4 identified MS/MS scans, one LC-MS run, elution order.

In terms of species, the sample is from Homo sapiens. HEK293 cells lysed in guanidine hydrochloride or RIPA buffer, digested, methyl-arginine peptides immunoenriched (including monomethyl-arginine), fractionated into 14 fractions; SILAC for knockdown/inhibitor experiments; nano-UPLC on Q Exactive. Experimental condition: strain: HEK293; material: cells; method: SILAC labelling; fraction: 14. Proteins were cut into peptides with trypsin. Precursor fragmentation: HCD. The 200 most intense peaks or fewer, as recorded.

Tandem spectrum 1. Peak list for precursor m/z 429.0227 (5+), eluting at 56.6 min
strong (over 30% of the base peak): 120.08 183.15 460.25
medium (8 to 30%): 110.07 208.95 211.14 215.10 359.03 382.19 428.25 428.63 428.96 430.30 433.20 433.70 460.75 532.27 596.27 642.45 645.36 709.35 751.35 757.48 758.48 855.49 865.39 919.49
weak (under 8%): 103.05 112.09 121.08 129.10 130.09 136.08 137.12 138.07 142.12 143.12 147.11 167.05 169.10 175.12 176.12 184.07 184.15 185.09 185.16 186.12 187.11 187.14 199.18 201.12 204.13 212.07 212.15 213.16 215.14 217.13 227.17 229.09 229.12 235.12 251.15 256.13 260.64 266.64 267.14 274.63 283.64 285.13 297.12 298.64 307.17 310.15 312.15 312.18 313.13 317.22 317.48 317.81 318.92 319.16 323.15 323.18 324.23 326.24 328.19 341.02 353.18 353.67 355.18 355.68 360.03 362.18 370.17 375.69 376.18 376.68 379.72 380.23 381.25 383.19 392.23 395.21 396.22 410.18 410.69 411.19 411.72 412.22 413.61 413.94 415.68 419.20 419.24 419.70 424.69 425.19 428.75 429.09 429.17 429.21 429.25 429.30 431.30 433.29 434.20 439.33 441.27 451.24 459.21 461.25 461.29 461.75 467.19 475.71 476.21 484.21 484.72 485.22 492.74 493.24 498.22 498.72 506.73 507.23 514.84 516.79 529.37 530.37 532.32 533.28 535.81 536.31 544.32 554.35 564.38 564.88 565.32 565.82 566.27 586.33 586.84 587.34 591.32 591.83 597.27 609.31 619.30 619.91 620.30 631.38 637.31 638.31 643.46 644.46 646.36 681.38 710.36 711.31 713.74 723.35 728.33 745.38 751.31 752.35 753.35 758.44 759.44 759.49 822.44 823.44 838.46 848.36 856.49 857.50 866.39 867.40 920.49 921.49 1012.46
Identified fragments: y1+ +R 175.12, y2+ +H 312.18, y3+ +M[+15.9949] 459.21, y4+ +H 596.27, y4++ 298.64, y5+ +L 709.35, y5++ 355.18, y6+ +L 822.44, y6++ 411.72, y7+ +P 919.49, y7++ 460.25, y7+++ 307.17, y8++ +I 516.79, y9++ +P 565.32, b3+ +PFH 382.19, b5+ +PS 566.27, b5++ 283.64, b6+ +A 637.31, b6++ 319.16, b7+ +N 751.35, b7++ 376.18, b8+ +N 865.39, b8++ 433.20, b9+ +F 1012.46, b9++ 506.73, y3-CH4SO+ 395.21, y4-CH4SO+ 532.27, y4-CH4SO++ 266.64, y5-CH4SO+ 645.36, y5-CH4SO++ 323.18, y6-CH4SO+ 758.44, y6-CH4SO++ 379.72, y7-CH4SO+ 855.49, y7-CH4SO++ 428.25, b5-H2O++ 274.63, b6-H2O+ 619.30, b6-H2O++ 310.15, b8-NH3+ 848.36, b8-NH3++ 424.69, b9-NH3++ 498.22, a2+ 217.13, a6+ 609.31, a7+ 723.35, internal-PI-CO 183.15, internal-PS 185.09, internal-LL-CO 199.18, internal-PI 211.14, internal-LL 227.17, internal-NN 229.09, internal-HP 235.12, internal-LH 251.15, internal-PSA 256.13, internal-FH 285.13, internal-IPL 324.23, internal-PSAN 370.17, internal-PLLH 461.29, internal-PSANN 484.21, internal-PLLHM[+15.9949]H 745.38, imm. H 110.07, imm. R-NH3 112.09, imm. F 120.08, imm. F 13C 121.08, y1+ 13C 176.12, internal-PI-CO 13C 184.15, internal-PI 13C 212.15, y4-CH4SO++ 13C 267.14, y5++ 13C 355.68, b7++ 13C 376.68, y6-CH4SO++ 13C 380.23, b3+ 13C 383.19, y3-CH4SO+ 13C 396.22, y6++ 13C 412.22, b8-NH3++ 13C 425.19, y7-CH4SO++ 13C 428.75, b8++ 13C 433.70, b8++ 13C2 434.20, y7++ 13C 460.75, y7++ 13C2 461.25, y7++ 13C3 461.75, internal-PSANN 13C 485.22, b9-NH3++ 13C 498.72, b9++ 13C 507.23, y4-CH4SO+ 13C 533.28, y9++ 13C 565.82, y4+ 13C 597.27, b6-H2O+ 13C 620.30, b6+ 13C 638.31, y5-CH4SO+ 13C 646.36, y5+ 13C 710.36, b7+ 13C 752.35, b7+ 13C2 753.35, y6-CH4SO+ 13C 759.44, y6+ 13C 823.44, y7-CH4SO+ 13C 856.49, y7-CH4SO+ 13C2 857.50, b8+ 13C 866.39, b8+ 13C2 867.40, y7+ 13C 920.49, y7+ 13C2 921.49
Peptide matches: {"PFHPSANNFPIPLLHM[+15.9949]HR": 0.99}
Modifications: oxidation on M16 | Monoisotopic mass: 2140.0789 Da | Explained intensity: 62% | Source protein: Germinal-center associated nuclear protein (MCM3AP, O60318) | Precursor neutral mass: 2140.077 Da | Stretches of unproven order: P1-H3, P4-S5

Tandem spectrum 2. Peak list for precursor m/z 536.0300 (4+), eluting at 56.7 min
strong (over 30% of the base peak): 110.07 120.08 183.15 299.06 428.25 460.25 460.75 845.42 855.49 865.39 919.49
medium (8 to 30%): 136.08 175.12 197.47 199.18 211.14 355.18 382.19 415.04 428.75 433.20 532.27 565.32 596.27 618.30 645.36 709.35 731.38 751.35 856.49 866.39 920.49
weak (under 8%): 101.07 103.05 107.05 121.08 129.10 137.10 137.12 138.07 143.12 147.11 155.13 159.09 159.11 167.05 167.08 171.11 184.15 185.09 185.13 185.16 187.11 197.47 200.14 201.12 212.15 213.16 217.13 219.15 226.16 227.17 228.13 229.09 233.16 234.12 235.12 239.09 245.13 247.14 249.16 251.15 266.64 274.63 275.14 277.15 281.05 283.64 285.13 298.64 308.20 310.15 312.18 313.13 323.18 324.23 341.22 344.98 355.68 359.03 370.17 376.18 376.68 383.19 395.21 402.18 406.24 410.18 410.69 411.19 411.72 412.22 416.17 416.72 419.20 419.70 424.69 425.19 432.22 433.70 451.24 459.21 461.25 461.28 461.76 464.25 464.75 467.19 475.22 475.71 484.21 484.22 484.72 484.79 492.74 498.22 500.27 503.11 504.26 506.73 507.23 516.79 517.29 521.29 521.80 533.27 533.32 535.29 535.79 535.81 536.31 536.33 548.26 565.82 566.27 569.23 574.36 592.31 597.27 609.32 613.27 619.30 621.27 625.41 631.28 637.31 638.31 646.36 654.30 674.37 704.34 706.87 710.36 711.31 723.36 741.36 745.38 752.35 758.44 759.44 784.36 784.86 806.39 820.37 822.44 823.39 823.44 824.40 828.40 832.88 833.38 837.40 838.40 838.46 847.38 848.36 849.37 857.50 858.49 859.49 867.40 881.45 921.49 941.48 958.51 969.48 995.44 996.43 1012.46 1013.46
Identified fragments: y1+ +R 175.12, y2+ +H 312.18, y3+ +M[+15.9949] 459.21, y4+ +H 596.27, y4++ 298.64, y5+ +L 709.35, y5++ 355.18, y6+ +L 822.44, y6++ 411.72, y7+ +P 919.49, y7++ 460.25, y8++ +I 516.79, y9++ +P 565.32, y11+++ +NF 464.25, b2+ +PF 245.13, b3+ +H 382.19, b5+ +PS 566.27, b5++ 283.64, b6+ +A 637.31, b7+ +N 751.35, b7++ 376.18, b8+ +N 865.39, b8++ 433.20, b9+ +F 1012.46, b9++ 506.73, y3-CH4SO+ 395.21, y4-CH4SO+ 532.27, y4-CH4SO++ 266.64, y5-CH4SO+ 645.36, y5-CH4SO++ 323.18, y6-CH4SO+ 758.44, y7-CH4SO+ 855.49, y7-CH4SO++ 428.25, y8-CH4SO++ 484.79, y9-CH4SO++ 533.32, b5-H2O+ 548.26, b5-H2O++ 274.63, b6-H2O++ 310.15, b8-H2O+ 847.38, b8-NH3+ 848.36, b8-NH3++ 424.69, b9-NH3+ 995.44, b9-NH3++ 498.22, a2+ 217.13, a6+ 609.32, a7+ 723.36, a8+ 837.40, internal-PS-H2O 167.08, internal-PI-CO 183.15, internal-PS 185.09, internal-LL-CO 199.18, internal-PI 211.14, internal-LL 227.17, internal-NN 229.09, internal-HP 235.12, internal-LH 251.15, internal-FH 285.13, internal-PIP 308.20, internal-IPL 324.23, internal-PSAN 370.17, internal-PLLH 461.28, internal-PSANN 484.21, internal-PSANNF 631.28, internal-PLLHM[+15.9949]H 745.38, imm. H 110.07, imm. F 120.08, imm. F 13C 121.08, internal-PI-CO 13C 184.15, internal-PI 13C 212.15, b5-H2O++ 13C 275.14, y5++ 13C 355.68, b7++ 13C 376.68, b3+ 13C 383.19, y6++ 13C 412.22, b8-NH3++ 13C 425.19, y7-CH4SO++ 13C 428.75, b8++ 13C 433.70, y7++ 13C 460.75, y7++ 13C2 461.25, b9++ 13C 507.23, y8++ 13C 517.29, y4-CH4SO+ 13C 533.27, y9++ 13C 565.82, y4+ 13C 597.27, b6+ 13C 638.31, y5-CH4SO+ 13C 646.36, y5+ 13C 710.36, b7+ 13C 752.35, y6-CH4SO+ 13C 759.44, y6+ 13C 823.44, a8+ 13C 838.40, b8-NH3+ 13C 849.37, y7-CH4SO+ 13C 856.49, y7-CH4SO+ 13C2 857.50, b8+ 13C 866.39, b8+ 13C2 867.40, y7+ 13C 920.49, y7+ 13C2 921.49, b9-NH3+ 13C 996.43, b9+ 13C 1013.46
Peptide matches: {"PFHPSANNFPIPLLHM[+15.9949]HR": 0.90}
Modifications: oxidation on M16 | Monoisotopic mass: 2140.0789 Da | Explained intensity: 72% | Source protein: Germinal-center associated nuclear protein (MCM3AP, O60318) | Precursor neutral mass: 2140.091 Da | Stretches of unproven order: P1-F2, P4-S5

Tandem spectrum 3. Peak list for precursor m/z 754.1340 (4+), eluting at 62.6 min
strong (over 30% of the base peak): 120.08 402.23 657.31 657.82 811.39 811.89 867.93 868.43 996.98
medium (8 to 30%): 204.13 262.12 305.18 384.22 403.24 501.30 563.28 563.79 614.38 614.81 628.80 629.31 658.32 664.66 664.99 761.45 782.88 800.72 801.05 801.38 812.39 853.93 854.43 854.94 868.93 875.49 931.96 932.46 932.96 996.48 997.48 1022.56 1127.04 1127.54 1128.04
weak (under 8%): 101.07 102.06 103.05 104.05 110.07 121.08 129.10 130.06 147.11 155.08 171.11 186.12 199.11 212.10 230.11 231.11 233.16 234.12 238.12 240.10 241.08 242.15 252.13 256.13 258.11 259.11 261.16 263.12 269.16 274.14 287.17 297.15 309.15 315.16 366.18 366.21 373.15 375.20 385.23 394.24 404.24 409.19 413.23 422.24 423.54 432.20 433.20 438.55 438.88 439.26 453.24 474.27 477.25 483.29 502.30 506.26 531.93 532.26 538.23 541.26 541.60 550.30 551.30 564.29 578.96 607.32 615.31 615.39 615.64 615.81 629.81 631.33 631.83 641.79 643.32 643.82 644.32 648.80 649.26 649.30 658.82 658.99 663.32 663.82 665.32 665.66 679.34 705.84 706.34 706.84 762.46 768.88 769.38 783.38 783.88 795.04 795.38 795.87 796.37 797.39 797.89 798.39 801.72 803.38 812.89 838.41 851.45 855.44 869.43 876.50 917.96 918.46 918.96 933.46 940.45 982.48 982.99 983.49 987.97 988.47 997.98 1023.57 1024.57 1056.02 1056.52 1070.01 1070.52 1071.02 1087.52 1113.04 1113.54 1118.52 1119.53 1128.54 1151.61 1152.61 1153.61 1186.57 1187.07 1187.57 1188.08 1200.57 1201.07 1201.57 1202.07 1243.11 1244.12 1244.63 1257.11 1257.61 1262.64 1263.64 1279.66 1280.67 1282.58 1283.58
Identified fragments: y1+ +K 147.11, y2+ +G 204.13, y3+ +T 305.18, y4+ +P 402.23, y5+ +V 501.30, y6+ +I 614.38, y7+ +F 761.45, y8+ +N 875.49, y9+ +F 1022.56, y10+ +E 1151.61, y11+ +Q 1279.66, b10++ 563.28, b11++ +M 628.80, b12++ +G 657.31, b12+++ 438.55, b13++ +P 705.84, b15++ +PG 782.88, b16++ +G 811.39, b16+++ 541.26, b17++ +L 867.93, b17+++ 578.96, b18++ +Q 931.96, b19++ +E 996.48, b19+++ 664.66, b20++ +F 1070.01, b21++ +N 1127.04, b22++ +F 1200.57, b22+++ 800.72, b23++ +I 1257.11, b23+++ 838.41, y1-H2O+ 129.10, y3-H2O+ 287.17, y4-H2O+ 384.22, y5-H2O+ 483.29, y5-H2O++ 242.15, y11-NH3+ 1262.64, y11-H2O++ 631.33, b12-NH3++ 648.80, b19-NH3++ 987.97, b21-NH3++ 1118.52, imm. Q 101.07, imm. E 102.06, imm. M 104.05, imm. F 120.08, imm. F 13C 121.08, y4-H2O+ 13C 385.23, y4+ 13C 403.24, y4+ 13C2 404.24, b12+++ 13C 438.88, y5+ 13C 502.30, b16+++ 13C 541.60, b10++ 13C 563.79, b10++ 13C2 564.29, y6+ 13C 615.39, b11++ 13C 629.31, b11++ 13C2 629.81, y11-H2O++ 13C 631.83, b12-NH3++ 13C 649.30, b12++ 13C 657.82, b12++ 13C2 658.32, b12++ 13C3 658.82, b19+++ 13C 664.99, b19+++ 13C2 665.32, b19+++ 13C3 665.66, b13++ 13C 706.34, b13++ 13C2 706.84, y7+ 13C 762.46, b15++ 13C 783.38, b15++ 13C2 783.88, b22+++ 13C 801.05, b22+++ 13C2 801.38, b22+++ 13C3 801.72, b16++ 13C 811.89, b16++ 13C2 812.39, b16++ 13C3 812.89, b17++ 13C 868.43, b17++ 13C2 868.93, b17++ 13C3 869.43, y8+ 13C 876.50, b18++ 13C 932.46, b18++ 13C2 932.96, b18++ 13C3 933.46, b19-NH3++ 13C 988.47, b19++ 13C 996.98, b19++ 13C2 997.48, b19++ 13C3 997.98, y9+ 13C 1023.57, y9+ 13C2 1024.57, b20++ 13C 1070.52, b20++ 13C2 1071.02, b21++ 13C 1127.54, b21++ 13C2 1128.04, b21++ 13C3 1128.54, y10+ 13C 1152.61, y10+ 13C2 1153.61, b22++ 13C 1201.07, b22++ 13C2 1201.57, b22++ 13C3 1202.07, b23++ 13C 1257.61, y11-NH3+ 13C 1263.64, y11+ 13C 1280.67
Peptide matches: {"[+42.0106]-GRGRGQGNWNMGPPGGLQEFNFIVPTGK": 0.90}
Modifications: acetylation on the N-terminus | Monoisotopic mass: 3012.4777 Da | Explained intensity: 76% | Source protein: Far upstream element-binding protein 1 (FUBP1, Q96AE4) | Precursor neutral mass: 3012.507 Da | Stretches of unproven order: G1-N10, P14-G15

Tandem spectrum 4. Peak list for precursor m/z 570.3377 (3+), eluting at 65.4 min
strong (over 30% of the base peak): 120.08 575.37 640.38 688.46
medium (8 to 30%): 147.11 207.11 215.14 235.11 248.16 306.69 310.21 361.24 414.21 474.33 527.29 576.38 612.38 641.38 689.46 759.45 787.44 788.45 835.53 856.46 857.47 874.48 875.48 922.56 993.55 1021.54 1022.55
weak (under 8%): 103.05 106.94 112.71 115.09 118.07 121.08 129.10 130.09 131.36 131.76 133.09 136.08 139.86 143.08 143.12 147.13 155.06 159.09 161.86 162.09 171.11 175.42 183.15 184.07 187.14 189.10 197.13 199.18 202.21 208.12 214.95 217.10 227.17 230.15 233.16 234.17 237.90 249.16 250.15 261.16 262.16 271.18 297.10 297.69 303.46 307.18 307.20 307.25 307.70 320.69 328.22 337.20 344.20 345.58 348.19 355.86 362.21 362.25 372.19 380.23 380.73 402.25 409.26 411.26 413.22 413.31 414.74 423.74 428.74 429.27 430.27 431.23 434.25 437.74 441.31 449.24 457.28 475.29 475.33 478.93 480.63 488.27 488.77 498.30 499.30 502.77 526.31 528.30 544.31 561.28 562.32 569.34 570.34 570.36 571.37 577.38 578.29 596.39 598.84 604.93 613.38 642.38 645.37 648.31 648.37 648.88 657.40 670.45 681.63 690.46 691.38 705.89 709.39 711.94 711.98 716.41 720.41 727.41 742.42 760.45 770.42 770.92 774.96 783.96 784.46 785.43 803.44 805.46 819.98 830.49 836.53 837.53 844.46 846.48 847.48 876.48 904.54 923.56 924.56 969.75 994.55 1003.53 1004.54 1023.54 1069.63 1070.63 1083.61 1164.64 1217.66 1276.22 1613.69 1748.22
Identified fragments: y1+ +K 147.11, y2+ +T 248.16, y3+ +I 361.24, y4+ +L 474.33, y5+ +T 575.37, y6+ +L 688.46, y7+ +F 835.53, y8+ +S 922.56, y9+ +F 1069.63, y13++ 783.96, b2+ +AA 143.08, b4+ +DR 414.21, b5+ +L 527.29, b6+ +L 640.38, b6++ 320.69, b7+ +F 787.44, b8+ +S 874.48, b8++ 437.74, b9+ +F 1021.54, y1-H2O+ 129.10, y1-NH3+ 130.09, y2-H2O+ 230.15, y6-H2O+ 670.45, y7-H2O++ 409.26, y8-H2O+ 904.54, y9-H2O++ 526.31, y13-H2O++ 774.96, b7-NH3+ 770.42, b8-H2O+ 856.46, b8-H2O++ 428.74, b9-H2O+ 1003.53, b11-H2O+ 1217.66, a2+ 115.09, a5+ 499.30, a6+ 612.38, a7+ 759.45, a8+ 846.48, a9+ 993.55, parent+++ 570.34, internal-LT-CO 187.14, internal-LT-H2O 197.13, internal-LL-CO 199.18, internal-FS-CO 207.11, internal-LT 215.14, internal-FS-H2O 217.10, internal-LL 227.17, internal-LF-CO 233.16, internal-FS 235.11, internal-LF 261.16, internal-LTL-H2O 310.21, internal-LTL 328.22, internal-FLT-H2O 344.20, internal-LFS 348.19, internal-FLT 362.21, internal-TLIT 429.27, internal-LTLI 441.31, internal-SFLT 449.24, internal-FLTL 475.29, internal-DRLL 498.30, imm. F 120.08, imm. F 13C 121.08, internal-FS-CO 13C 208.12, internal-LF-CO 13C 234.17, y2+ 13C 249.16, internal-LF 13C 262.16, y3+ 13C 362.25, internal-TLIT 13C 430.27, y4+ 13C 475.33, b5+ 13C 528.30, y5+ 13C 576.38, y5+ 13C2 577.38, a6+ 13C 613.38, b6+ 13C 641.38, b6+ 13C2 642.38, y6+ 13C 689.46, y6+ 13C2 690.46, a7+ 13C 760.45, y13++ 13C 784.46, b7+ 13C 788.45, y7+ 13C 836.53, y7+ 13C2 837.53, a8+ 13C 847.48, b8-H2O+ 13C 857.47, b8+ 13C 875.48, b8+ 13C2 876.48, y8+ 13C 923.56, y8+ 13C2 924.56, a9+ 13C 994.55, b9-H2O+ 13C 1004.54, b9+ 13C 1022.55, b9+ 13C2 1023.54
Peptide matches: {"AADRLLFSFLTLITK": 0.99}
Modifications: none | Monoisotopic mass: 1707.9923 Da | Explained intensity: 83% | Source protein: Small subunit processome component 20 homolog (UTP20, O75691) | Precursor neutral mass: 1707.991 Da | Stretches of unproven order: D3-R4